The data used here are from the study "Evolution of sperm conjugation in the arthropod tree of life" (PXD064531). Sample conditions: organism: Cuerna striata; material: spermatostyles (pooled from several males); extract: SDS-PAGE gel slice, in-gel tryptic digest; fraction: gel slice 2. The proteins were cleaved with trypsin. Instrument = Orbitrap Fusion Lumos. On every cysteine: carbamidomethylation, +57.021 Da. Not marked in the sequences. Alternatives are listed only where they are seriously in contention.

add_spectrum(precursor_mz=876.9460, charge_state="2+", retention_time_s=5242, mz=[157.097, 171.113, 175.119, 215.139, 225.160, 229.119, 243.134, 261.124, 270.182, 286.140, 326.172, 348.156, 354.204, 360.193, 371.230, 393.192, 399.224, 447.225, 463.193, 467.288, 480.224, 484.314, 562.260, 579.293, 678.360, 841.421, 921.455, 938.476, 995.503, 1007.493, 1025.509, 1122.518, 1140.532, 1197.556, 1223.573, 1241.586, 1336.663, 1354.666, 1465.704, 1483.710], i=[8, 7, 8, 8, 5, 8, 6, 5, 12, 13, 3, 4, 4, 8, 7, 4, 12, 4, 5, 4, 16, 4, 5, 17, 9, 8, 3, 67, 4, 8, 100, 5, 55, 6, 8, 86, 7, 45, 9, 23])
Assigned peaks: 157.097 internal GV; 171.113 b2; 175.119 y1; 215.139 internal LT; 229.119 internal VE; 243.134 internal EL; 261.124 internal PY; 270.182 b3; 286.140 internal GVE; 348.156 internal SPY; 360.193 internal PYV; 371.230 a4; 393.192 y3; 399.224 b4; 447.225 internal SPYV; 463.193 y4-NH3; 480.224 y4; 562.260 y5-NH3; 579.293 y5; 678.360 y6; 841.421 y7; 921.455 y8-NH3; 938.476 y8; 1007.493 y9-H2O; 1025.509 y9; 1122.518 y10-H2O; 1140.532 y10; 1223.573 y11-H2O; 1241.586 y11; 1336.663 y12-H2O; 1354.666 y12; 1465.704 y13-H2O; 1483.710 y13
Ranking:
  LGVELTDSPYVVSSMR - 0.99
Mods: none; Chemical formula: C76H125N19O26S; Calculated mass: 1751.8764 Da; Precursor error: +0.6 ppm; Matched intensity: 95%; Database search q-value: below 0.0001; Residues the ladder does not order: L1-G2, S14-M15